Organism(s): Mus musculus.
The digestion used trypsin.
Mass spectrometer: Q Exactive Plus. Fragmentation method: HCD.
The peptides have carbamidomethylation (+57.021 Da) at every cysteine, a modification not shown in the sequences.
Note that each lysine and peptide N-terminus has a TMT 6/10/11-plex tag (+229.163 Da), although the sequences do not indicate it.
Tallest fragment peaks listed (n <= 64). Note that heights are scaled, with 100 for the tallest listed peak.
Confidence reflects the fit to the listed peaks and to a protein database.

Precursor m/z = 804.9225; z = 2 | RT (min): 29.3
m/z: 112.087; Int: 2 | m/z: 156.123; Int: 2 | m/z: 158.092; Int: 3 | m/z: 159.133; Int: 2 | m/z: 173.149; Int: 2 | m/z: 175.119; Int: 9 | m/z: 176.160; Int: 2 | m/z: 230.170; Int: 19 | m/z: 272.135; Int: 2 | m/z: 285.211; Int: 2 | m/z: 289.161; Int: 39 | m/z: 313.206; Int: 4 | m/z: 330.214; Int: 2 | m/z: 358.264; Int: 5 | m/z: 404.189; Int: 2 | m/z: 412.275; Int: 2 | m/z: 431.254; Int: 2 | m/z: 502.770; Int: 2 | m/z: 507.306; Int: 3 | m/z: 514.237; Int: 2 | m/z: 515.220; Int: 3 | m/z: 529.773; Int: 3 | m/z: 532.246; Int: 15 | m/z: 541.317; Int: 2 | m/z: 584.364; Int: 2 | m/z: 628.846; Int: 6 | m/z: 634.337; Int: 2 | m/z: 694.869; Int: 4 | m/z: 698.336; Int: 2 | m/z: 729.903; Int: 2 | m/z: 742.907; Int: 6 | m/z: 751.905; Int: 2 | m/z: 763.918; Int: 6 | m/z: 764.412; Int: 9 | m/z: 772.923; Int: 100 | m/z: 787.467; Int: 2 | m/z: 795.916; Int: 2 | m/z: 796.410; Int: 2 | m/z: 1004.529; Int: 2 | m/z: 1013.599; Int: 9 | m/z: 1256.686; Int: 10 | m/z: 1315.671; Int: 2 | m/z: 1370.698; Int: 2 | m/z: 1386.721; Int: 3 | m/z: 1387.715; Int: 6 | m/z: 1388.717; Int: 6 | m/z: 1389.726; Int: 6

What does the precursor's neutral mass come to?
First m/z − 1.00728, then × 2: 1607.830 Da.

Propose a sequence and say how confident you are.
- M[+15.9949]VEKDQDGGR, probability 99%

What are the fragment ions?
112.087  imm(R-NH3)
158.092  y1-NH3+
175.119  y1+
230.170  cleaved tag
272.135  y3-NH3+
289.161  y3+
404.189  y4+
412.275  b2-CH4SO+
502.770  y7++
514.237  y5-H2O+
515.220  y5-NH3+
532.246  y5+
541.317  b3-CH4SO+
772.923  parent-CH4SO++
795.916  parent-H2O++
796.410  parent-NH3++
1004.529  y7+
1013.599  b5-CH4SO+
1256.686  b7-CH4SO+

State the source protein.
Small ribosomal subunit protein eS19 (Rps19, Q9CZX8), residues 112 to 121.